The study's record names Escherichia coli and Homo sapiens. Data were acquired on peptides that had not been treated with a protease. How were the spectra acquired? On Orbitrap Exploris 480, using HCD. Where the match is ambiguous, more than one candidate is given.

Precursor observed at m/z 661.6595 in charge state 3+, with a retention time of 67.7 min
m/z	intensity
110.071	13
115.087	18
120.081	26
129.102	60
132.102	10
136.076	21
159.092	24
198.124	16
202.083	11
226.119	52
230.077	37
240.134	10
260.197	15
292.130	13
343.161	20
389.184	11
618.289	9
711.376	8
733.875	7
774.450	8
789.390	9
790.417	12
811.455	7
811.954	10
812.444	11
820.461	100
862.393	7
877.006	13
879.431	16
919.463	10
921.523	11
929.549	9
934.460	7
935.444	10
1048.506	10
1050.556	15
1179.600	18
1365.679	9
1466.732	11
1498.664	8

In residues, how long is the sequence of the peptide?
16 residues long.

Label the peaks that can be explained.
120.08 imm(F), 132.10 y1, 136.08 imm(Y), 159.09 imm(W), 198.12 a2, 226.12 b2, 260.20 y2, 292.13 int(QY), 389.18 b3, 618.29 b5, 733.88 y12(2+), 774.45 y7, 789.39 y13-NH3(2+), 862.39 b14(2+), 879.43 y14(2+), 921.52 y8, 934.46 y15-H2O(2+), 1050.56 y9, 1179.60 y10, 1365.68 y11, 1466.73 y12

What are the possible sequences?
{"PQYQTWEEFSRAAEKL": "99%"}

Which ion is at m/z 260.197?
The peak at m/z 260.197 is y2: the last 2 residues (KL), charge 1+.

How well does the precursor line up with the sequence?
m/z calculated: 661.6584. Resulting error: +1.7 ppm.